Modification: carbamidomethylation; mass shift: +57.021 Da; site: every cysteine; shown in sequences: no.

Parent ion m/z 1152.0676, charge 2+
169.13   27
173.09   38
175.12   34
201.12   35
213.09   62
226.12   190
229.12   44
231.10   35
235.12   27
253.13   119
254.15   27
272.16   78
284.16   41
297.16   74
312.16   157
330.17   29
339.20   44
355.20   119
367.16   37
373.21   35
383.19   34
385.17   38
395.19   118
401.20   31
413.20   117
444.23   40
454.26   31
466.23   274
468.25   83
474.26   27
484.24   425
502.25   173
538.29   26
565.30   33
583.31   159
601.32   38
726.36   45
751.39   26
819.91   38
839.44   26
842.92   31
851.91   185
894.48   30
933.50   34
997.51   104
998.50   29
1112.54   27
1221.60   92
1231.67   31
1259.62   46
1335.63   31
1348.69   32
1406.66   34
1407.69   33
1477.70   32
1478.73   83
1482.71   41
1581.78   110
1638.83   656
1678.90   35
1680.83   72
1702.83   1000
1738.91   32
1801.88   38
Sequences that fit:
1) ETVTAVPGAAFFDSALSFGM(ox)IR [0.99]
Modifications: oxidation on M20 | Molecular formula: C104H159N25O32S | Theoretical neutral mass: 2302.1304 Da | Precursor mass error: -4.2 ppm | Explained intensity: 69% | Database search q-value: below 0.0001 | Protein: 3-oxoacid CoA-transferase family, subunit B (MXAN_3789, Q1D5V2) | Location: 72-93 | Taxon: Myxococcus xanthus | Order not shown by the fragments: E1-T2, T4-A5, P7-A9, S14-A15, S17-I21
Labelled peaks: 173.09 is internal TA, 175.12 is y1, 201.12 is internal TV, 213.09 is b2-H2O, 226.12 is internal PGA, 231.10 is b2, 254.15 is internal VPG, 272.16 is internal VTA, 297.16 is internal PGAA, 312.16 is b3-H2O, 330.17 is b3, 373.21 is internal TVTA, 413.20 is b4-H2O, 444.23 is internal PGAAF, 474.26 is a5, 484.24 is b5-H2O, 502.25 is b5, 583.31 is b6-H2O, 601.32 is b6, 726.36 is y6, 819.91 is y16-CH4SO++, 839.44 is y7, 842.92 is y16-H2O++, 851.91 is y16++, 997.51 is y9, 1112.54 is y10, 1259.62 is y11, 1406.66 is y12, 1477.70 is y13, 1638.83 is y16-CH4SO, 1702.83 is y16, 1801.88 is y17
Another precursor seems to contribute: VNQPALVVFNPDDGVMTALFR, 2+, precursor 1152.09. Ions: 894.48 is y8, 1221.60 is y11, 1482.71 is y13, 1581.78 is y14, 1680.83 is y15

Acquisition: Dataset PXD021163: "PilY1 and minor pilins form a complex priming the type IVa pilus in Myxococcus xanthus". Sampled organism(s): Myxococcus xanthus DK 1622. Experimental condition: strain: DK1622 derivative. Protease for the digest: trypsin. Run on Q Exactive.